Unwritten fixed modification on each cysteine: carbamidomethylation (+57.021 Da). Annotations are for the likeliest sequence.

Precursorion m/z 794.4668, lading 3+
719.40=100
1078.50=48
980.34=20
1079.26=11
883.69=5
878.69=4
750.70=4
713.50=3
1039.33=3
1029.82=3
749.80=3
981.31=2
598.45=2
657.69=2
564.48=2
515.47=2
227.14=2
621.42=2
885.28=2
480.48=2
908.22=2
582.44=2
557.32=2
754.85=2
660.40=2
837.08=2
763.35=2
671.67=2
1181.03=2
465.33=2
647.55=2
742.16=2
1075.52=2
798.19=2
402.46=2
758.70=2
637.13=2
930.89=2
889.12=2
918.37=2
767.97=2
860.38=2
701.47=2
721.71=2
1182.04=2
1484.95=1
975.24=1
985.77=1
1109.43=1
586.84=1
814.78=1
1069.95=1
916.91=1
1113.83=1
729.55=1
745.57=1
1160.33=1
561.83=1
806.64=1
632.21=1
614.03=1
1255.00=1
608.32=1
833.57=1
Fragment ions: y4 (515.47) | y8 (883.69) | y12++ (657.69) | y18++ (980.34) | y19++ (1029.82) | y20++ (1078.50) | y20+++ (719.40) | b2 (227.14) | b5 (480.48) | y16-H2O++ (878.69)
Candidates, best first:
1) LLPVGQTVFISIETPDGVLVKR (99%)
Molecular formula: C110H185N27O31; Theoretical neutral mass: 2380.3730 Da; Precursor error: +2.3 ppm; Measured neutral mass: 2380.379 Da; Residues whose order the peaks leave open: Q6-I10, S11-T14, P15-V18, L19-R22

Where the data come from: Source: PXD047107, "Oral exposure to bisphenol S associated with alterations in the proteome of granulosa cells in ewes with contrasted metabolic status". Sampled organism(s): Ovis aries. Conditions of this sample: strain: Ile-de-France; material: granulosa cells from preovulatory follicles; fraction: gel band 2. The peptides result from digestion with trypsin. Note that the instrument was LTQ Orbitrap Velos. Fragments were measured at unit resolution, so match them within 0.5 m/z.